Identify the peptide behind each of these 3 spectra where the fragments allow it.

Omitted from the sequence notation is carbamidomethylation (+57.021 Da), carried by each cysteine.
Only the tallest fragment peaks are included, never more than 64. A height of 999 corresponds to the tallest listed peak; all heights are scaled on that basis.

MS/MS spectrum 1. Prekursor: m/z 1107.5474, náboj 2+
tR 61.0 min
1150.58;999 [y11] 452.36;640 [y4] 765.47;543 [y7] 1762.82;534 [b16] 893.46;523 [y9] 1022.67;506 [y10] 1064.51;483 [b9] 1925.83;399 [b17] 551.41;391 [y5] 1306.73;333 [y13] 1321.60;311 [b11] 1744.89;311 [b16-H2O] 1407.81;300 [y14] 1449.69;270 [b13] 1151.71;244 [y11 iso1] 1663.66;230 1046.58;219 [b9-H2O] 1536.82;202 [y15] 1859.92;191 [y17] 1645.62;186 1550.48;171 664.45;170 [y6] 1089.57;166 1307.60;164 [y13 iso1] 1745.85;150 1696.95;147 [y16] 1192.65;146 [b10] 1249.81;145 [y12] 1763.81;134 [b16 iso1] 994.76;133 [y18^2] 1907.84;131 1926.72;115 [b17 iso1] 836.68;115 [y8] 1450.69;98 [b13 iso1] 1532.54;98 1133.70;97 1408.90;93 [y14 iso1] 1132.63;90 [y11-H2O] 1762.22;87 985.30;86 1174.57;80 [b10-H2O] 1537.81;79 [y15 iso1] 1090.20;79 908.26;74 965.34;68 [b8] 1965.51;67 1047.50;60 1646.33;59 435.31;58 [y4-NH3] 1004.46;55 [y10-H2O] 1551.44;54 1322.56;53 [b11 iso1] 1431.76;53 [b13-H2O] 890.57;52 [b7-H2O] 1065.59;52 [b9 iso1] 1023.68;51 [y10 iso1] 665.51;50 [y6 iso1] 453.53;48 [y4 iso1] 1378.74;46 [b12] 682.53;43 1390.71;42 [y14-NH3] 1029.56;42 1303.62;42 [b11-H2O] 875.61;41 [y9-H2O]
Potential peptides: {"LLQYCETGVQEGATLVYGGR": 0.99}
Mods: only the fixed ones; Backbone bonds with an ion: 16 of 19; Source protein: Mitochondrial 10-formyltetrahydrofolate dehydrogenase (Aldh1l2, Q8K009); Neutral mass: 2213.080 Da

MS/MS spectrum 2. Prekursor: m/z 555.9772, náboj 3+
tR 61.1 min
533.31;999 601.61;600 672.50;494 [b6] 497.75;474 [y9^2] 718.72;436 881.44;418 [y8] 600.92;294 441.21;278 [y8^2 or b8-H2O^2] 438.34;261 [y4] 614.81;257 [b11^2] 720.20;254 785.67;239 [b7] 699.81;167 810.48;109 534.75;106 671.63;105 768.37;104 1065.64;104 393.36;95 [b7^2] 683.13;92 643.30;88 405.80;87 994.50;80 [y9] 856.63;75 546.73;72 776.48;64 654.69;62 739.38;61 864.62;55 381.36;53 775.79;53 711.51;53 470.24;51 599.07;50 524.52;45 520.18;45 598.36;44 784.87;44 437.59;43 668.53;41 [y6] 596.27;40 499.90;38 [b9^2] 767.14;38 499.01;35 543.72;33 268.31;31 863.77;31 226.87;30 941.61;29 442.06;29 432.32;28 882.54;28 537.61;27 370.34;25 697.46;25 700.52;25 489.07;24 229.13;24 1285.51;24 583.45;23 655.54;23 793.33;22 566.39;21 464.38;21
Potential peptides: {"RSEVVTLNVTEPPPK": 0.90}
Mods: none; Backbone bonds with an ion: 4 of 14; Source protein: Fc receptor-like S, scavenger receptor (Fcrl2, Q91YK7); Neutral mass: 1664.910 Da

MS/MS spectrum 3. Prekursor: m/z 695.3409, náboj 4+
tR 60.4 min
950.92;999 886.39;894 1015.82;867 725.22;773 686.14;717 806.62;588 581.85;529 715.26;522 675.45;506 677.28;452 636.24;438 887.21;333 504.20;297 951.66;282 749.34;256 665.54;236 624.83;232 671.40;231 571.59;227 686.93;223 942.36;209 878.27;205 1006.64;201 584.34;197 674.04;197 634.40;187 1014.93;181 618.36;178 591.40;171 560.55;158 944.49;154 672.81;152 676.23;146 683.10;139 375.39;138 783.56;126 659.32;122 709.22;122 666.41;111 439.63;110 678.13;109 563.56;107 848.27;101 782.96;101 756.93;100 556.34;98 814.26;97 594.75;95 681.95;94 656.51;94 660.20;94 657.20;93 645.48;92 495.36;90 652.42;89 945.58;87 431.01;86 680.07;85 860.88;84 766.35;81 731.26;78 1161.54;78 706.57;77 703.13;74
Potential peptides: none found
Neutral mass: 2777.334 Da

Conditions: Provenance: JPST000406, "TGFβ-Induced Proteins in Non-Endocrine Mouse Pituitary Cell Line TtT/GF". Sample: Mus musculus. Proteins were digested with trypsin. The experiment used LTQ Orbitrap as its mass spectrometer. Expect fragment mass errors of up to 0.5 m/z.